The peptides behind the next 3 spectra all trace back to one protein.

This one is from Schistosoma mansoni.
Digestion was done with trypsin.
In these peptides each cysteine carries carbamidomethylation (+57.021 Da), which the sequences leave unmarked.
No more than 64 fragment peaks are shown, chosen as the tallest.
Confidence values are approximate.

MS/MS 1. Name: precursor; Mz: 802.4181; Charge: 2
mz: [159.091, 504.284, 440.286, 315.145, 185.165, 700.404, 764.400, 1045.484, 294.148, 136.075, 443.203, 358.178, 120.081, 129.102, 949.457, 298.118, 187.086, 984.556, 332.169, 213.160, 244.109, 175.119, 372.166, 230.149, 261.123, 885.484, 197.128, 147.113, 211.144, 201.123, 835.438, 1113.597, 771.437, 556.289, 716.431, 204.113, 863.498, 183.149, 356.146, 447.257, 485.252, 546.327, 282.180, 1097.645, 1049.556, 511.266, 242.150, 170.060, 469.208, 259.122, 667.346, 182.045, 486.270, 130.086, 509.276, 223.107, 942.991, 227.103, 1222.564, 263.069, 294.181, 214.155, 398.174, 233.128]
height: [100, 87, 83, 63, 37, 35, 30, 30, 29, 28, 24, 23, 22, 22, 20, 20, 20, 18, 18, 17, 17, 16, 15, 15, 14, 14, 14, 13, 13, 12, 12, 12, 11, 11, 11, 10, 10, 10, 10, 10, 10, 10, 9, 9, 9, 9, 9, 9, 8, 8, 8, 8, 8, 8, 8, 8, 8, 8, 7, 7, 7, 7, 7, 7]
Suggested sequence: AGWQIVNAPYPLM(ox)K
Conf.: 99%
Close rivals: n/a
Ion assignments:
- 159.091: imm(W)
- 504.284: y4
- 440.286: y4-CH4SO
- 315.145: b3
- 700.404: y6-CH4SO
- 764.400: y6
- 294.148: y2
- 136.075: imm(Y)
- 443.203: b4
- 358.178: internal PYP
- 129.102: y1-H2O
- 984.556: y9-CH4SO
- 372.166: internal GWQ
- 230.149: y2-CH4SO
- 885.484: y8-CH4SO
- 147.113: y1
- 835.438: y7
- 771.437: y7-CH4SO
- 556.289: b5
- 485.252: internal GWQI
- 667.346: y5
- 130.086: y1-NH3

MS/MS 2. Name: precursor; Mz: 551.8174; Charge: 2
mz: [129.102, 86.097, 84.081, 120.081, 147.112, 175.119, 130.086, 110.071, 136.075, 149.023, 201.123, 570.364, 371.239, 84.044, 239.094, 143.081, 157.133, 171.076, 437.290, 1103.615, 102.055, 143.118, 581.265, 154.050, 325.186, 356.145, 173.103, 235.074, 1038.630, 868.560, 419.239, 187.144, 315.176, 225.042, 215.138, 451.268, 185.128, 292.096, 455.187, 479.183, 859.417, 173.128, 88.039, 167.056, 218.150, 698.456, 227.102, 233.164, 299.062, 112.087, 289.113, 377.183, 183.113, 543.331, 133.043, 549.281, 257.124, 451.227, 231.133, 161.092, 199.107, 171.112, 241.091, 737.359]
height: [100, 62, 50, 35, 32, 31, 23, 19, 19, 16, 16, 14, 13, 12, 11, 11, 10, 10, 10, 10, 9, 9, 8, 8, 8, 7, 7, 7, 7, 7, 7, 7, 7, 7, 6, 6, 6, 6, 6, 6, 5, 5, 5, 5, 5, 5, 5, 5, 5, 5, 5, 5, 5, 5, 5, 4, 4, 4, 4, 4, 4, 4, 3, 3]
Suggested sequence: SM(ox)GIKPINVK
Conf.: 99%
Close rivals: n/a
Ion assignments:
- 129.102: y1-H2O
- 86.097: imm(L/I)
- 84.081: imm(K-NH3)
- 147.112: y1
- 130.086: y1-NH3
- 570.364: y5
- 171.076: b2-CH4SO
- 325.186: internal PIN
- 235.074: b2
- 868.560: y8
- 292.096: b3
- 698.456: y6

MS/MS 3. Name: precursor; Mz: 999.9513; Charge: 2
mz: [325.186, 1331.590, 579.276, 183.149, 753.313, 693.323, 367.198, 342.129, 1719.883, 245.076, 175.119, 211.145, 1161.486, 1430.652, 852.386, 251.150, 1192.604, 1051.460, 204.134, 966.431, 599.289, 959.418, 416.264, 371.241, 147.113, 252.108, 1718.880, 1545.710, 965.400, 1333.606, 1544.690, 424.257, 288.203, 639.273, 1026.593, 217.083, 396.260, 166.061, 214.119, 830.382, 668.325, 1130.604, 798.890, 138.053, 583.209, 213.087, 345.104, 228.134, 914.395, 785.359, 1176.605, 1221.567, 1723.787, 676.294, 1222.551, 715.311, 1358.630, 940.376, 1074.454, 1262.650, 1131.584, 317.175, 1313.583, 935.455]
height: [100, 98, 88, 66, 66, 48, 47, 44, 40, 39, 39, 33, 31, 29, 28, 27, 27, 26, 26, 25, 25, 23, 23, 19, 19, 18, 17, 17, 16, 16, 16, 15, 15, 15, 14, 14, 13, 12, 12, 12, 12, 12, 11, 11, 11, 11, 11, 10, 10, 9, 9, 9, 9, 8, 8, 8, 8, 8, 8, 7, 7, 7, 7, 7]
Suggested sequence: DEPINVGLSDEHNPDYGK
Conf.: 99%
Close rivals: n/a
Ion assignments:
- 325.186: internal PIN
- 1331.590: y12
- 579.276: y5
- 693.323: y6
- 367.198: y3
- 342.129: b3
- 245.076: b2
- 1161.486: y10
- 1430.652: y13
- 204.134: y2
- 959.418: y8
- 147.113: y1
- 1544.690: y14
- 424.257: internal PINV
- 217.083: a2
- 830.382: y7
- 668.325: b6
- 676.294: y6-NH3
- 1074.454: y9
- 1313.583: y12-H2O
Probably mixed in: IHNSSNDEM(ox)NLGSWELVHEADGHETR [z=3] - y1 175.119, b2 251.150, y5 599.289, y7 785.359, y8 914.395, y9 1051.460

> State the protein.
Glycine amidinotransferase (A0A3Q0KNU0).

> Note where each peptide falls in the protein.
DEPINVGLSDEHNPDYGK (210-227), AGWQIVNAPYPLMK (317-330), SMGIKPINVK (369-378).

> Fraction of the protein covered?
The peptides include 42 of the 416 residues of the protein (10%).